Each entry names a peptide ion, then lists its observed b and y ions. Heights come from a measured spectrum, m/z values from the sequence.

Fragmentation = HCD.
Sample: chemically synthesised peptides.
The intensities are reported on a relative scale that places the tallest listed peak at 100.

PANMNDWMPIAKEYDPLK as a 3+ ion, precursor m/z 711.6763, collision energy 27
MZ: 147.113, intensity: 17, id: y1
MZ: 169.097, intensity: 27, id: b2
MZ: 260.197, intensity: 2, id: y2
MZ: 283.140, intensity: 23, id: b3
MZ: 357.250, intensity: 100, id: y3
MZ: 414.181, intensity: 7, id: b4
MZ: 446.742, intensity: 2, id: y7++
MZ: 472.277, intensity: 2, id: y4
MZ: 482.261, intensity: 5, id: y8++
MZ: 528.224, intensity: 6, id: b5
MZ: 587.329, intensity: 50, id: y10++
MZ: 635.340, intensity: 7, id: y5
MZ: 643.250, intensity: 22, id: b6
MZ: 652.850, intensity: 8, id: y11++
MZ: 745.889, intensity: 15, id: y12++
MZ: 749.844, intensity: 3, id: b13++
MZ: 764.383, intensity: 10, id: y6
MZ: 803.403, intensity: 6, id: y13++
MZ: 829.330, intensity: 17, id: b7
MZ: 860.424, intensity: 20, id: y14++
MZ: 888.890, intensity: 53, id: b15++
MZ: 892.477, intensity: 14, id: y7
MZ: 925.944, intensity: 14, id: y15++
MZ: 960.370, intensity: 18, id: b8
MZ: 963.515, intensity: 15, id: y8
MZ: 982.966, intensity: 39, id: y16++
MZ: 993.958, intensity: 6, id: b17++
MZ: 1018.484, intensity: 17, id: y17++
MZ: 1076.599, intensity: 2, id: y9
MZ: 1173.651, intensity: 37, id: y10
MZ: 1304.692, intensity: 2, id: y11

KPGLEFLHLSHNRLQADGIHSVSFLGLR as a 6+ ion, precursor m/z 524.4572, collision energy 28
MZ: 173.116, intensity: 2, id: y3++
MZ: 175.119, intensity: 20, id: y1
MZ: 226.155, intensity: 4, id: b2
MZ: 229.658, intensity: 4, id: y4++
MZ: 283.176, intensity: 2, id: b3
MZ: 288.203, intensity: 6, id: y2
MZ: 345.224, intensity: 100, id: y3
MZ: 396.261, intensity: 2, id: b4
MZ: 458.309, intensity: 20, id: y4
MZ: 461.761, intensity: 7, id: b8++
MZ: 508.288, intensity: 3, id: y9++
MZ: 518.303, intensity: 4, id: b9++
MZ: 561.819, intensity: 2, id: b10++
MZ: 590.332, intensity: 2, id: y16+++
MZ: 593.341, intensity: 2, id: y11++
MZ: 605.377, intensity: 4, id: y5
MZ: 628.346, intensity: 6, id: y17+++
MZ: 630.348, intensity: 2, id: b11++
MZ: 650.854, intensity: 2, id: y12++
MZ: 653.018, intensity: 2, id: b17+++
MZ: 672.025, intensity: 7, id: b18+++
MZ: 672.372, intensity: 17, id: b6
MZ: 692.409, intensity: 14, id: y6
MZ: 709.720, intensity: 11, id: b19+++
MZ: 750.402, intensity: 2, id: y14++
MZ: 755.406, intensity: 4, id: b20+++
MZ: 784.417, intensity: 2, id: b21+++
MZ: 785.456, intensity: 5, id: b7
MZ: 791.477, intensity: 2, id: y7
MZ: 846.451, intensity: 2, id: b23+++
MZ: 878.509, intensity: 4, id: y8
MZ: 1007.534, intensity: 3, id: b18++

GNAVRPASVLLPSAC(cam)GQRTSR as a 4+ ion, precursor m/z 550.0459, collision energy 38
MZ: 172.072, intensity: 4, id: b2
MZ: 175.119, intensity: 6, id: y1
MZ: 243.109, intensity: 2, id: b3
MZ: 262.151, intensity: 1, id: y2
MZ: 342.177, intensity: 1, id: b4
MZ: 352.694, intensity: 1, id: y6++
MZ: 363.199, intensity: 2, id: y3
MZ: 373.849, intensity: 7, id: y10+++
MZ: 377.204, intensity: 1, id: b8++
MZ: 426.738, intensity: 2, id: b9++
MZ: 432.709, intensity: 1, id: y7++
MZ: 468.227, intensity: 6, id: y8++
MZ: 483.280, intensity: 1, id: b10++
MZ: 498.278, intensity: 3, id: b5
MZ: 511.743, intensity: 22, id: y9++
MZ: 560.270, intensity: 100, id: y10++
MZ: 616.812, intensity: 11, id: y11++
MZ: 619.336, intensity: 1, id: y17+++
MZ: 652.358, intensity: 3, id: y18+++
MZ: 666.368, intensity: 1, id: b7
MZ: 667.383, intensity: 1, id: b14++
MZ: 673.354, intensity: 7, id: y12++
MZ: 676.037, intensity: 4, id: y19+++
MZ: 704.380, intensity: 1, id: y6
MZ: 722.888, intensity: 1, id: y13++
MZ: 753.400, intensity: 8, id: b8
MZ: 766.404, intensity: 1, id: y14++
MZ: 850.449, intensity: 2, id: y16++
MZ: 852.469, intensity: 22, id: b9
MZ: 965.553, intensity: 16, id: b10
MZ: 1022.480, intensity: 1, id: y9
MZ: 1078.637, intensity: 2, id: b11
MZ: 1119.532, intensity: 1, id: y10

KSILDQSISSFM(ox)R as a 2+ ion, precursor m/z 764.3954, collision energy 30
MZ: 175.119, intensity: 36, id: y1
MZ: 216.134, intensity: 33, id: b2
MZ: 322.154, intensity: 7, id: y2
MZ: 329.218, intensity: 50, id: b3
MZ: 442.302, intensity: 53, id: b4
MZ: 469.223, intensity: 8, id: y3
MZ: 556.255, intensity: 26, id: y4
MZ: 557.329, intensity: 83, id: b5
MZ: 600.290, intensity: 3, id: y10++
MZ: 643.287, intensity: 72, id: y5
MZ: 656.832, intensity: 3, id: y11++
MZ: 685.388, intensity: 17, id: b6
MZ: 756.371, intensity: 63, id: y6
MZ: 772.420, intensity: 16, id: b7
MZ: 843.403, intensity: 72, id: y7
MZ: 885.504, intensity: 16, id: b8
MZ: 971.461, intensity: 84, id: y8
MZ: 1059.568, intensity: 4, id: b10
MZ: 1086.488, intensity: 100, id: y9
MZ: 1199.573, intensity: 63, id: y10
MZ: 1206.636, intensity: 4, id: b11
MZ: 1312.657, intensity: 19, id: y11
MZ: 1399.689, intensity: 28, id: y12

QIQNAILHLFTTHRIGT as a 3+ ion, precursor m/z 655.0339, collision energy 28
MZ: 242.150, intensity: 31, id: b2
MZ: 370.208, intensity: 5, id: b3
MZ: 393.217, intensity: 6, id: y7++
MZ: 446.272, intensity: 8, id: y4
MZ: 523.293, intensity: 7, id: y9++
MZ: 555.289, intensity: 8, id: b5
MZ: 583.331, intensity: 22, id: y5
MZ: 591.823, intensity: 47, id: y10++
MZ: 648.365, intensity: 38, id: y11++
MZ: 684.379, intensity: 24, id: y6
MZ: 704.907, intensity: 47, id: y12++
MZ: 740.425, intensity: 46, id: y13++
MZ: 759.415, intensity: 7, id: b13++
MZ: 785.426, intensity: 45, id: y7
MZ: 797.447, intensity: 91, id: y14++
MZ: 861.476, intensity: 100, id: y15++
MZ: 918.018, intensity: 6, id: y16++
MZ: 918.516, intensity: 18, id: b8
MZ: 932.495, intensity: 58, id: y8
MZ: 1045.579, intensity: 33, id: y9
MZ: 1182.638, intensity: 13, id: y10
MZ: 1517.822, intensity: 5, id: b13

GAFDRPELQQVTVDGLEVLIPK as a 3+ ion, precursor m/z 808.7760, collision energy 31
MZ: 129.066, intensity: 12, id: b2
MZ: 147.113, intensity: 15, id: y1
MZ: 244.166, intensity: 100, id: y2
MZ: 357.250, intensity: 21, id: y3
MZ: 443.725, intensity: 11, id: b8++
MZ: 470.334, intensity: 9, id: y4
MZ: 507.754, intensity: 41, id: b9++
MZ: 547.262, intensity: 9, id: b5
MZ: 569.402, intensity: 8, id: y5
MZ: 571.783, intensity: 42, id: b10++
MZ: 621.317, intensity: 20, id: b11++
MZ: 671.841, intensity: 15, id: b12++
MZ: 773.358, intensity: 24, id: b7
MZ: 811.529, intensity: 8, id: y7
MZ: 868.550, intensity: 19, id: y8
MZ: 886.442, intensity: 37, id: b8
MZ: 928.463, intensity: 12, id: b17++
MZ: 983.577, intensity: 56, id: y9
MZ: 1014.500, intensity: 47, id: b9
MZ: 1082.646, intensity: 26, id: y10
MZ: 1142.559, intensity: 32, id: b10
MZ: 1183.693, intensity: 45, id: y11
MZ: 1241.627, intensity: 21, id: b11
MZ: 1282.762, intensity: 10, id: y12
MZ: 1441.743, intensity: 8, id: b13

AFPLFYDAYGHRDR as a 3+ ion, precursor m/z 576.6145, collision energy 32
MZ: 175.119, intensity: 15, id: y1
MZ: 219.113, intensity: 7, id: b2
MZ: 290.146, intensity: 2, id: y2
MZ: 316.166, intensity: 1, id: b3
MZ: 320.667, intensity: 1, id: y5++
MZ: 402.199, intensity: 1, id: y6++
MZ: 437.718, intensity: 24, id: y7++
MZ: 446.247, intensity: 1, id: y3
MZ: 495.231, intensity: 6, id: y8++
MZ: 576.763, intensity: 26, id: y9++
MZ: 640.327, intensity: 2, id: y5
MZ: 641.798, intensity: 7, id: b11++
MZ: 650.297, intensity: 100, id: y10++
MZ: 706.839, intensity: 47, id: y11++
MZ: 755.365, intensity: 75, id: y12++
MZ: 874.428, intensity: 3, id: y7
MZ: 989.455, intensity: 1, id: y8
MZ: 1282.589, intensity: 1, id: b11

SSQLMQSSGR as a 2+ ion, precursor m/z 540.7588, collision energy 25
MZ: 175.071, intensity: 10, id: b2
MZ: 175.119, intensity: 3, id: y1
MZ: 232.140, intensity: 8, id: y2
MZ: 303.130, intensity: 39, id: b3
MZ: 319.172, intensity: 12, id: y3
MZ: 333.155, intensity: 3, id: y6++
MZ: 389.697, intensity: 1, id: y7++
MZ: 406.204, intensity: 41, id: y4
MZ: 416.214, intensity: 37, id: b4
MZ: 453.727, intensity: 32, id: y8++
MZ: 497.243, intensity: 7, id: y9++
MZ: 534.263, intensity: 68, id: y5
MZ: 547.254, intensity: 15, id: b5
MZ: 665.304, intensity: 100, id: y6
MZ: 675.313, intensity: 6, id: b6
MZ: 762.345, intensity: 2, id: b7
MZ: 778.388, intensity: 71, id: y7
MZ: 906.446, intensity: 13, id: y8

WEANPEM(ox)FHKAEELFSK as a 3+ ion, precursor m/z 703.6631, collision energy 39
MZ: 147.113, intensity: 71, id: y1
MZ: 234.145, intensity: 100, id: y2
MZ: 316.129, intensity: 52, id: b2
MZ: 381.213, intensity: 56, id: y3
MZ: 387.166, intensity: 13, id: b3
MZ: 494.297, intensity: 18, id: y4
MZ: 544.790, intensity: 5, id: y9++
MZ: 623.340, intensity: 8, id: y5
MZ: 691.842, intensity: 5, id: y11++
MZ: 752.383, intensity: 10, id: y6
MZ: 804.890, intensity: 6, id: y13++
MZ: 823.420, intensity: 28, id: y7
MZ: 951.515, intensity: 25, id: y8
MZ: 1088.573, intensity: 14, id: y9
MZ: 1235.642, intensity: 10, id: y10

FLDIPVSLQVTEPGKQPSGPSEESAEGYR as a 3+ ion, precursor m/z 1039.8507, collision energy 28
MZ: 175.119, intensity: 4, id: y1
MZ: 261.160, intensity: 24, id: b2
MZ: 338.182, intensity: 1, id: y2
MZ: 376.187, intensity: 100, id: b3
MZ: 395.204, intensity: 7, id: y3
MZ: 489.271, intensity: 6, id: b4
MZ: 524.246, intensity: 2, id: y4
MZ: 562.746, intensity: 1, id: y10++
MZ: 586.324, intensity: 1, id: b5
MZ: 682.315, intensity: 4, id: y6
MZ: 683.299, intensity: 5, id: y13++
MZ: 685.392, intensity: 1, id: b6
MZ: 747.329, intensity: 1, id: y14++
MZ: 772.424, intensity: 1, id: b7
MZ: 811.358, intensity: 4, id: y7
MZ: 885.508, intensity: 1, id: b8
MZ: 888.413, intensity: 16, id: y17++
MZ: 940.401, intensity: 1, id: y8
MZ: 952.935, intensity: 1, id: y18++
MZ: 1003.458, intensity: 4, id: y19++
MZ: 1013.567, intensity: 1, id: b9
MZ: 1027.433, intensity: 1, id: y9
MZ: 1052.993, intensity: 3, id: y20++
MZ: 1112.635, intensity: 1, id: b10
MZ: 1117.022, intensity: 3, id: y21++
MZ: 1124.485, intensity: 4, id: y10
MZ: 1173.564, intensity: 2, id: y22++
MZ: 1181.507, intensity: 4, id: y11
MZ: 1217.080, intensity: 4, id: y23++
MZ: 1218.618, intensity: 5, id: b23++
MZ: 1268.539, intensity: 2, id: y12
MZ: 1297.653, intensity: 2, id: b25++
MZ: 1315.141, intensity: 21, id: y25++
MZ: 1365.592, intensity: 19, id: y13
MZ: 1371.683, intensity: 1, id: y26++
MZ: 1429.196, intensity: 1, id: y27++
MZ: 1493.650, intensity: 3, id: y14
MZ: 1775.819, intensity: 7, id: y17
MZ: 1904.862, intensity: 1, id: y18

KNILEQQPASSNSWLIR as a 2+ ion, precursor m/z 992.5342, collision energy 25
MZ: 175.119, intensity: 12, id: y1
MZ: 288.203, intensity: 3, id: y2
MZ: 356.229, intensity: 11, id: b3
MZ: 401.287, intensity: 6, id: y3
MZ: 469.313, intensity: 13, id: b4
MZ: 598.356, intensity: 19, id: b5
MZ: 674.398, intensity: 3, id: y5
MZ: 726.414, intensity: 15, id: b6
MZ: 788.441, intensity: 3, id: y6
MZ: 854.473, intensity: 64, id: b7
MZ: 875.473, intensity: 4, id: y7
MZ: 928.487, intensity: 13, id: y16++
MZ: 962.505, intensity: 10, id: y8
MZ: 1022.563, intensity: 4, id: b9
MZ: 1033.542, intensity: 3, id: y9
MZ: 1130.595, intensity: 100, id: y10
MZ: 1258.654, intensity: 20, id: y11
MZ: 1386.712, intensity: 15, id: y12
MZ: 1515.755, intensity: 11, id: y13
MZ: 1628.839, intensity: 3, id: y14

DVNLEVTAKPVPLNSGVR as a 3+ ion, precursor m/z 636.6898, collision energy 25
MZ: 175.119, intensity: 2, id: y1
MZ: 215.103, intensity: 26, id: b2
MZ: 329.146, intensity: 40, id: b3
MZ: 371.714, intensity: 24, id: y7++
MZ: 418.241, intensity: 2, id: y4
MZ: 442.230, intensity: 14, id: b4
MZ: 469.775, intensity: 5, id: y9++
MZ: 485.764, intensity: 2, id: b9++
MZ: 532.284, intensity: 9, id: y5
MZ: 533.822, intensity: 9, id: y10++
MZ: 534.290, intensity: 3, id: b10++
MZ: 569.341, intensity: 7, id: y11++
MZ: 571.272, intensity: 11, id: b5
MZ: 619.864, intensity: 32, id: y12++
MZ: 645.368, intensity: 4, id: y6
MZ: 669.399, intensity: 56, id: y13++
MZ: 670.341, intensity: 5, id: b6
MZ: 733.920, intensity: 84, id: y14++
MZ: 742.421, intensity: 43, id: y7
MZ: 771.388, intensity: 2, id: b7
MZ: 790.462, intensity: 43, id: y15++
MZ: 841.489, intensity: 2, id: y8
MZ: 842.425, intensity: 3, id: b8
MZ: 847.483, intensity: 100, id: y16++
MZ: 938.542, intensity: 40, id: y9
MZ: 970.520, intensity: 2, id: b9
MZ: 1066.637, intensity: 2, id: y10
MZ: 1137.674, intensity: 1, id: y11
MZ: 1166.642, intensity: 5, id: b11
MZ: 1238.722, intensity: 1, id: y12

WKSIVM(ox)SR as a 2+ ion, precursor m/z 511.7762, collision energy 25
MZ: 175.119, intensity: 11, id: y1
MZ: 262.151, intensity: 1, id: y2
MZ: 315.182, intensity: 24, id: b2
MZ: 402.214, intensity: 5, id: b3
MZ: 409.186, intensity: 3, id: y3
MZ: 418.737, intensity: 15, id: y7++
MZ: 508.255, intensity: 12, id: y4
MZ: 515.298, intensity: 15, id: b4
MZ: 614.366, intensity: 1, id: b5
MZ: 621.339, intensity: 10, id: y5
MZ: 708.371, intensity: 100, id: y6
MZ: 761.401, intensity: 1, id: b6
MZ: 836.466, intensity: 4, id: y7